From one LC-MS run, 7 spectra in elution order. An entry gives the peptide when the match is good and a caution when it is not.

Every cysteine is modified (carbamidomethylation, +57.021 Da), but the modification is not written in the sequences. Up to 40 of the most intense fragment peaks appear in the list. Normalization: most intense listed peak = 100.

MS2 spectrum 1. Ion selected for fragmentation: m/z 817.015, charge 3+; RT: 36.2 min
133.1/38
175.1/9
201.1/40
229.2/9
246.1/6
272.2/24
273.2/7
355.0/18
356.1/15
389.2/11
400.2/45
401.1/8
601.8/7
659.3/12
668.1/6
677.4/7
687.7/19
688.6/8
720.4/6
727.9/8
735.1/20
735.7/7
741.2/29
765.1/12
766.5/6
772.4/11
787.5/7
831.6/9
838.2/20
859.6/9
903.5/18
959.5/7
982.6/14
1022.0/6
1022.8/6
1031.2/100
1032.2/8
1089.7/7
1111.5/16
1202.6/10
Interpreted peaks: 175.1 [y1 +R]; 400.2 [y3 +PK]; 1202.6 [y10]; 601.8 [y10^2+]; 659.3 [y11^2+ +N(deam)]; 727.9 [y12^2+ +H]; 838.2 [y14^2+ +GY]; 903.5 [y15^2+ +M]; 982.6 [y17^2+ +SA]; 1031.2 [y18^2+ +P]; 687.7 [y18^3+]; 741.2 [y19^3+ +C]; 229.2 [b2 +DI]; 389.2 [b3 +C]; 1022.0 [y18-H2O^2+]; 201.1 [a2]; 401.1 [y3 M+1]
Rank 1: DICPSAMGYHN(deam)QGHDSYDPKR, 90%
Calculated monoisotopic mass: 2448.0223 Da; Measured neutral mass: 2448.023 Da; Order not shown by the fragments: D1-I2, S5-A6, G8-Y9, Q12-D18, P19-K20

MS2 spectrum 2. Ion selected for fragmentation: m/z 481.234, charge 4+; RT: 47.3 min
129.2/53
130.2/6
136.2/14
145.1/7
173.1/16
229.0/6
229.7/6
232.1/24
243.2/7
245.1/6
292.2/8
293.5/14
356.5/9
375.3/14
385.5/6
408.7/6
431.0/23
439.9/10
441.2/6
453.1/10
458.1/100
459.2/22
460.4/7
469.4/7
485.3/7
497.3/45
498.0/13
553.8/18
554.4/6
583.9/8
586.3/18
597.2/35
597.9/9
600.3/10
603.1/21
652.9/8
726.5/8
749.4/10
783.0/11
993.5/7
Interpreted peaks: 232.1 [y2 +GR]; 458.1 [y4 +PE]; 229.7 [y4^2+]; 586.3 [y5 +K]; 749.4 [y6 +Y]; 375.3 [y6^2+]; 439.9 [y7^2+ +E]; 993.5 [y8 +D]; 497.3 [y8^2+]; 553.8 [y9^2+ +L]; 597.2 [y10^2+ +S]; 726.5 [y12^2+ +EE]; 783.0 [y13^2+ +L]; 603.1 [y16^3+ +GGK]; 173.1 [b2 +N(deam)G]; 600.3 [b6]; 408.7 [b8^2+ +ES]; 441.2 [y4-NH3]; 652.9 [y11-H2O^2+]; 145.1 [a2]; 136.2 [imm. Y]; 459.2 [y4 M+1]
Rank 1: N(deam)GGKLEESLDEYKPEGR, 95%
Calculated monoisotopic mass: 1920.9065 Da; Source protein: MxaD protein (mxaD, Q49142); Position in protein: 77-93; Measured neutral mass: 1920.907 Da; Order not shown by the fragments: G3-K4, P14-E15, G16-R17

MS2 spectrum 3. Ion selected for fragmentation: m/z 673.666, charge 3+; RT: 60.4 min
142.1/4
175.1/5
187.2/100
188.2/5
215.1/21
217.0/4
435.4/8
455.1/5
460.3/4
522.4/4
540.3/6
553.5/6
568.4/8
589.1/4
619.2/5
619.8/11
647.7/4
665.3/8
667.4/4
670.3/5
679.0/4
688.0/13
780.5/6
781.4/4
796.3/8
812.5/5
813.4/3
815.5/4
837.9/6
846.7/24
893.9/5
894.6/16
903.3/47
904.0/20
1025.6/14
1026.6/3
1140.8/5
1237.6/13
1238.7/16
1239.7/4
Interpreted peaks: 175.1 [y1 +R]; 435.4 [y3 +YP]; 665.3 [y5 +TE]; 812.5 [y6 +F]; 1025.6 [y9 +GGV]; 1237.6 [y11 +PN(deam)]; 688.0 [y12^2+ +H]; 846.7 [y15^2+ +TTD]; 903.3 [y16^2+ +L]; 215.1 [b2 +TI]; 679.0 [y12-H2O^2+]; 187.2 [a2]; 1026.6 [y9 M+1]
Rank 1: TILTTDHPN(deam)GGVFTEYPR, 95%
Calculated monoisotopic mass: 2017.9745 Da; Source protein: Formylmethanofuran dehydrogenase subunit A (Mext_1826, A0ABF7PFH0); Position in protein: 372-389; Measured neutral mass: 2017.976 Da; Order not shown by the fragments: T1-I2, T4-D6, P8-N9, G10-V12, T14-E15, Y16-P17

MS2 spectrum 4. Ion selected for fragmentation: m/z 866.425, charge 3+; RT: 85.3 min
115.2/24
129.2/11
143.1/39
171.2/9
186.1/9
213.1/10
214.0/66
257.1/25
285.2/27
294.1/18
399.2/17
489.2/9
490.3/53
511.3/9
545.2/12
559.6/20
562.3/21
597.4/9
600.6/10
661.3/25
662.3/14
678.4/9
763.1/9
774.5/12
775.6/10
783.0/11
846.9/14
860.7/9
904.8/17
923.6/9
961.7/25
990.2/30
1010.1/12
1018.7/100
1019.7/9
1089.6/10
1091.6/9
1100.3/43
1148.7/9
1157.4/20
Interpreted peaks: 294.1 [y2 +FK]; 490.3 [y4 +PV]; 1089.6 [y10]; 846.9 [y16^2+]; 904.8 [y17^2+ +D]; 990.2 [y19^2+ +GN]; 1018.7 [y20^2+ +G]; 1100.3 [y21^2+ +Y]; 1157.4 [y22^2+ +N]; 143.1 [b1 +(carb)-V]; 214.0 [b2 +A]; 285.2 [b3 +A]; 399.2 [b4 +N]; 562.3 [b5 +Y]; 115.2 [a1]; 186.1 [a2]; 257.1 [a3]; 545.2 [b5-NH3 or y10^2+]; 961.7 [y9 or y18^2+]; 860.7 [precursor-H2O^3+]
Rank 1: (carb)-VAANYGGNDEAANAFKAETGIPVFK, 85%; alternatively other, 15%
Calculated monoisotopic mass: 2596.2558 Da; Measured neutral mass: 2596.253 Da; Order not shown by the fragments: G7-N8, E10-F15, K16-I21, P22-V23, F24-K25

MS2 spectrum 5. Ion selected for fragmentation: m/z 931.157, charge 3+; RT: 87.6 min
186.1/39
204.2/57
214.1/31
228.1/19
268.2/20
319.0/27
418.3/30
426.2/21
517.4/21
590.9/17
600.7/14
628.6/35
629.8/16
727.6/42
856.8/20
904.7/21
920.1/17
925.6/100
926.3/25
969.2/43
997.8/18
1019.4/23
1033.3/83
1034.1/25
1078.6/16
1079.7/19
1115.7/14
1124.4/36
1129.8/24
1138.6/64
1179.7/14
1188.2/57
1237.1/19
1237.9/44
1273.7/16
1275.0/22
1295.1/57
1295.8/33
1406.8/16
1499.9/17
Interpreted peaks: 204.2 [y2 +GK]; 319.0 [y3 +D]; 418.3 [y4 +V]; 517.4 [y5 +V]; 727.6 [y7 +PL]; 426.2 [b3 +(fo)-QLR]; 1115.7 [b9]; 1273.7 [b11 +TG]; 1499.9 [b13 +LL]; 904.7 [b16^2+ +NGH]; 969.2 [b17^2+ +E]; 1033.3 [b19^2+ +GA]; 1237.1 [b23^2+]; 1295.1 [b24^2+ +D]; 186.1 [y2-H2O]; 997.8 [b18^2+ or y20-H2O^2+]; 925.6 [precursor-H2O^3+]
Rank 1: (fo)-QLRPAWTFSTGLLNGHEGAPLVVDGK, 35%; alternatively other, 65%
Measured neutral mass: 2790.449 Da

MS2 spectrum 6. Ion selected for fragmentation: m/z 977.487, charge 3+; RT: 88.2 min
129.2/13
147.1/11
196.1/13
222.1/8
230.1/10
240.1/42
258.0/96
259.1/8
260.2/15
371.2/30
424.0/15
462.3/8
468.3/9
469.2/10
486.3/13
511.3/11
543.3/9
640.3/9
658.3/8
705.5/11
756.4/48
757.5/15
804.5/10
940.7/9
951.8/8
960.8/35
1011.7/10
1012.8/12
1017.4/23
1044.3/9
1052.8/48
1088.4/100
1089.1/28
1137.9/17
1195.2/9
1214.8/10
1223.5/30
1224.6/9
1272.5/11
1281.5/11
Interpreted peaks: 147.1 [y1 +K]; 260.2 [y2 +I]; 462.3 [y4 +SD]; 804.5 [y7 +VEN]; 960.8 [y17^2+]; 1017.4 [y18^2+ +L]; 1052.8 [y19^2+ +A]; 1088.4 [y20^2+ +A]; 1137.9 [y21^2+ +V]; 1223.5 [y23^2+ +GN]; 258.0 [b2 +(fo)-TQ]; 371.2 [b3 +L]; 486.3 [b4 +D]; 543.3 [b5 +G]; 756.4 [b7 +NV]; 240.1 [b2-H2O]; 468.3 [b4-H2O]; 469.2 [b4-NH3]; 640.3 [b6-NH3]; 230.1 [a2]; 757.5 [b7 M+1]
Rank 1: (fo)-TQLDGNVAALNAETGETVWKVENSDIK, 90%
Calculated monoisotopic mass: 2929.4305 Da; Measured neutral mass: 2929.439 Da; Order not shown by the fragments: T1-Q2, N11-K20, V21-N23, S24-D25

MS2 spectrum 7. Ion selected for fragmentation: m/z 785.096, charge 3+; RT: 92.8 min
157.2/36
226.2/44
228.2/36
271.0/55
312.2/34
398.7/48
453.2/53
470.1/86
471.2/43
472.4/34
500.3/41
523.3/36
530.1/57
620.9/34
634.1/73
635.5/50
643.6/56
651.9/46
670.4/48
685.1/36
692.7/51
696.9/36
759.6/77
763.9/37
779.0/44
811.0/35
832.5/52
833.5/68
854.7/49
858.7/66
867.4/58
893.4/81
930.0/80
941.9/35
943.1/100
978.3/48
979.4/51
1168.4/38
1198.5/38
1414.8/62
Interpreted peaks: 759.6 [y7]; 858.7 [y8 +V]; 893.4 [y18^2+]; 978.3 [y20^2+ +AV]; 271.0 [b2 +(carb)-VQ]; 470.1 [b4 +QA]; 228.2 [y2-H2O]
Rank 1: (carb)-VQQAVDAGKLDANAAVTVEALVK, 40%; alternatively other, 60%
Measured neutral mass: 2352.266 Da

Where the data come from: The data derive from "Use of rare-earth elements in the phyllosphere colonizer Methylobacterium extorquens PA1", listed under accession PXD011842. The sample is from Methylorubrum extorquens PA1. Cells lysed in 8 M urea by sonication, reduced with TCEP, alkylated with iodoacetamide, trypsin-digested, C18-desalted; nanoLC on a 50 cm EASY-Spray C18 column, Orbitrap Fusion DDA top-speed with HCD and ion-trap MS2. Experimental condition: strain: PA1; material: bacterial cells. The protease used was trypsin. The peptide ions were fragmented by HCD; the mass spectrometer was Orbitrap Fusion. The fragment scans are low resolution (about ±0.5 m/z).